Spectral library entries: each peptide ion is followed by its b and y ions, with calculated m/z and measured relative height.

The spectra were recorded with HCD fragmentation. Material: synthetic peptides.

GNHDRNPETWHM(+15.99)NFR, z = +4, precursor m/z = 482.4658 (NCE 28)
172.072   25 b(2)
175.119   18 y(1)
290.633   15 b(5)++
292.136   12 y(4)++
309.131   13 b(3)
322.187   13 y(2)
347.654   44 b(6)++
360.666   26 y(5)++
396.181   6 b(7)++
403.179   5 b(10)+++
411.854   30 y(9)+++
436.230   55 y(3)
448.866   24 b(11)+++
453.706   21 y(6)++
460.702   30 b(8)++
497.878   19 b(12)+++
501.902   25 y(11)+++
504.229   21 y(7)++
511.226   27 b(9)++
540.244   70 y(12)+++
568.751   9 y(8)++
580.259   16 b(5)
583.266   57 y(4)
585.930   100 y(13)+++
604.266   10 b(10)++
617.277   32 y(9)++
674.299   8 y(10)++
694.302   20 b(6)
720.325   11 y(5)

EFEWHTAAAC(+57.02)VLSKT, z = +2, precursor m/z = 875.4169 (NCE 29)
248.160   93 y(2)
277.118   39 b(2)
335.193   100 y(3)
406.161   74 b(3)
448.277   56 y(4)
486.714   5 b(8)++
522.233   6 b(9)++
547.345   19 y(5)
579.800   41 y(11)++
592.240   16 b(4)
602.248   28 b(10)++
651.782   8 b(11)++
672.840   37 y(12)++
707.376   19 y(6)
729.299   54 b(5)
737.361   18 y(13)++
751.840   6 b(13)++
778.413   21 y(7)
810.896   13 y(14)++
815.888   11 b(14)++
830.347   47 b(6)
849.450   29 y(8)
901.384   32 b(7)
920.487   49 y(9)
972.421   46 b(8)
1021.535   89 y(10)
1043.458   54 b(9)
1158.594   65 y(11)
1203.489   53 b(10)
1302.557   59 b(11)
1344.673   12 y(12)
1415.641   44 b(12)
1473.715   3 y(13)
1502.673   19 b(13)

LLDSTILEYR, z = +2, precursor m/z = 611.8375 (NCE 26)
175.119   18 y(1)
227.175   51 b(2)
338.182   21 y(2)
342.202   20 b(3)
429.234   4 b(4)
467.225   15 y(3)
530.282   9 b(5)
555.295   11 y(9)++
580.309   39 y(4)
643.366   7 b(6)
693.393   27 y(5)
794.441   17 y(6)
881.473   21 y(7)
996.500   100 y(8)
1109.584   15 y(9)

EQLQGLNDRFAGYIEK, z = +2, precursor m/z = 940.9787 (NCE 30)
147.113   52 y(1)
258.108   94 b(2)
276.155   96 y(2)
371.193   36 b(3)
389.239   62 y(3)
499.251   13 b(4)
552.303   20 y(4)
556.273   7 b(5)
609.324   49 y(5)
636.820   6 b(11)++
665.331   20 b(12)++
669.357   5 b(6)
680.361   16 y(6)
691.857   21 y(12)++
746.863   31 b(13)++
755.886   46 y(13)++
803.405   12 b(14)++
812.428   100 y(14)++
827.430   14 y(7)
867.926   26 b(15)++
876.457   51 y(15)++
898.427   12 b(8)
983.531   47 y(8)
1054.528   14 b(9)
1098.558   20 y(9)
1201.596   16 b(10)
1212.601   41 y(10)
1272.633   39 b(11)
1325.685   17 y(11)
1329.655   27 b(12)
1382.706   95 y(12)
1492.718   77 b(13)
1510.765   41 y(13)
1605.802   61 b(14)
1623.849   28 y(14)
1734.845   28 b(15)

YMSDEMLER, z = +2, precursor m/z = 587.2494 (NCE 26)
175.119   3 y(1)
295.111   11 b(2)
417.246   2 y(3)
505.718   2 y(8)++
548.286   3 y(4)
677.329   7 y(5)
792.356   7 y(6)
879.388   100 y(7)
1010.428   14 y(8)

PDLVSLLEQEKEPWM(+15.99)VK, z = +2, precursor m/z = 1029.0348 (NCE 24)
326.171   23 b(3)
393.217   18 y(3)
425.239   27 b(4)
512.271   11 b(5)
625.356   14 b(6)
676.349   100 y(5)
738.440   22 b(7)
805.391   35 y(6)
816.919   34 y(13)++
866.453   20 y(14)++
867.482   23 b(8)
906.448   28 b(15)++
922.995   83 y(15)++
933.486   27 y(7)
955.982   58 b(16)++
995.541   18 b(9)
1062.529   21 y(8)
1124.583   27 b(10)
1190.587   25 y(9)
1252.678   25 b(11)
1319.630   44 y(10)
1381.721   90 b(12)
1432.714   30 y(11)
1632.830   42 y(13)
1664.853   18 b(14)

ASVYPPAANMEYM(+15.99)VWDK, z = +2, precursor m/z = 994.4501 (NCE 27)
147.113   2 y(1)
258.145   10 b(3)
262.140   3 y(2)
421.208   2 b(4)
448.219   4 y(3)
518.261   1 b(5)
547.287   1 y(4)
686.351   1 b(7)
694.323   1 y(5)
735.823   4 y(12)++
757.388   1 b(8)
784.350   100 y(13)++
857.386   2 y(6)
865.881   6 y(14)++
986.429   1 y(7)
1117.469   1 y(8)
1231.512   3 y(9)
1302.549   3 y(10)
1373.586   2 y(11)
1470.639   12 y(12)
1567.692   25 y(13)
1730.755   1 y(14)

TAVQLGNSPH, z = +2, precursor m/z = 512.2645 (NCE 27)
156.077   11 y(1)
173.092   80 b(2)
253.130   32 y(2)
272.160   35 b(3)
312.659   1 y(6)++
340.162   13 y(3)
376.688   15 y(7)++
400.219   21 b(4)
426.222   38 y(8)++
454.204   8 y(4)
461.741   2 y(9)++
511.226   100 y(5)
513.303   13 b(5)
570.325   1 b(6)
624.310   98 y(6)
684.367   1 b(7)
752.369   45 y(7)
771.400   1 b(8)
851.437   27 y(8)
922.474   2 y(9)

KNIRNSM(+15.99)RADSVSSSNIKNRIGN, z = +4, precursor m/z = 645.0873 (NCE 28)
133.061   40 y(1)
190.082   12 y(2)
351.206   25 y(6)++
407.748   22 y(7)++
463.574   7 b(12)+++
464.770   14 y(8)++
492.584   10 b(13)+++
508.286   9 y(9)++
508.775   8 b(8)++
551.802   9 y(10)++
573.303   100 y(16)+++
573.310   100 y(5)
588.620   13 b(16)+++
601.807   30 b(10)++
688.368   26 y(13)++
694.857   8 b(12)++
701.405   96 y(6)
738.373   19 b(13)++
781.889   19 b(14)++
814.489   17 y(7)
825.405   15 b(15)++
882.426   87 b(16)++
938.968   17 b(17)++

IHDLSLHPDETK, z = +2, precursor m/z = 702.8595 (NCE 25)
147.113   5 y(1)
248.160   20 y(2)
251.150   78 b(2)
366.177   36 b(3)
377.203   8 y(3)
463.733   1 y(8)++
479.261   16 b(4)
492.230   3 y(4)
514.762   1 b(9)++
520.275   1 y(9)++
566.293   13 b(5)
577.788   6 y(10)++
579.283   4 b(10)++
589.283   69 y(5)
629.807   9 b(11)++
646.318   100 y(11)++
679.377   17 b(6)
726.342   28 y(6)
816.436   36 b(7)
839.426   9 y(7)
913.489   1 b(8)
926.458   26 y(8)
1028.516   7 b(9)
1039.542   23 y(9)
1154.569   84 y(10)
1157.559   13 b(10)
1258.606   3 b(11)
1291.628   1 y(11)

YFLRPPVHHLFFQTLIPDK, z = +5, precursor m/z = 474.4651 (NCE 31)
147.113   24 y(1)
180.100   9 y(3)++
236.642   2 y(4)++
262.140   33 y(2)
311.139   6 b(2)
359.193   100 y(3)
420.905   2 b(10)+++
469.928   5 b(11)+++
472.277   28 y(4)
505.782   4 b(8)++
518.950   2 b(12)+++
574.312   34 b(9)++
580.324   9 b(4)
585.361   2 y(5)
595.319   1 b(14)+++
630.854   40 b(10)++
686.408   2 y(6)
704.388   53 b(11)++
777.922   25 b(12)++
841.951   17 b(13)++
873.498   5 b(7)
892.475   2 b(14)++
1010.557   20 b(8)